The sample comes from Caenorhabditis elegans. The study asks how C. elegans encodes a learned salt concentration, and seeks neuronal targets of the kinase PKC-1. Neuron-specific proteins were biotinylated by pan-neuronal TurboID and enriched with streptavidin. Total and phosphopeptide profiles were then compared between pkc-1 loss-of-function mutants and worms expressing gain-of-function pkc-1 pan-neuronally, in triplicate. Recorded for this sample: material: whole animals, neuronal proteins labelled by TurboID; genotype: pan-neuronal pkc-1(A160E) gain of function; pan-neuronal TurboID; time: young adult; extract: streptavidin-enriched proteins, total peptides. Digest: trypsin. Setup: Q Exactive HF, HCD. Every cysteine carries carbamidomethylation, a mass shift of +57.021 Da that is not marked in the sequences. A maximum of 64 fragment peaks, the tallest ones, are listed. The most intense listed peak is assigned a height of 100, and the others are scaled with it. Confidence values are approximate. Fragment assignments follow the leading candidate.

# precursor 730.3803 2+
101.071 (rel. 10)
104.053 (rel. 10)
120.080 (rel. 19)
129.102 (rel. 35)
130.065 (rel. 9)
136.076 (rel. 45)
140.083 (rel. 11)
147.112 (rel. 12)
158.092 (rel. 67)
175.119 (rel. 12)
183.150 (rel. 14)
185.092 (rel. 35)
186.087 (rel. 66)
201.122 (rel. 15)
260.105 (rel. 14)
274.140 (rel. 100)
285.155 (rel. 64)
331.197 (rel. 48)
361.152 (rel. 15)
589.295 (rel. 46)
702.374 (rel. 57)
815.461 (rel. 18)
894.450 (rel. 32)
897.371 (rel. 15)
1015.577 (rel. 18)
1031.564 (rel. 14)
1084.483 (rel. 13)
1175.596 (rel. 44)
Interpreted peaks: {"147.112": "y1 +K", "331.197": "y3 +PS", "589.295": "y6 +GSN", "702.374": "y7 +L", "815.461": "y8 +I", "1015.577": "y10 +SL", "1175.596": "y11 +C", "186.087": "b2 +NA", "285.155": "b3 +V", "129.102": "y1-H2O", "158.092": "a2", "185.092": "PS internal", "201.122": "SL internal", "260.105": "VC internal", "361.152": "CSL internal"}
Peptide matches:
- NAVCSLILGSNPSK 0.99
Modifications: only the fixed ones; Elemental formula: C61H106N18O21S; Calculated monoisotopic mass: 1458.7501 Da; Precursor error: -2.7 ppm; Bonds covered: 8 of 13; From protein: RNA-binding protein pno-1 (pno-1, O18216); Residues: 248-261; Species: Caenorhabditis elegans; Order taken from the database: N1-A2, S5-L6, G9-N11, P12-S13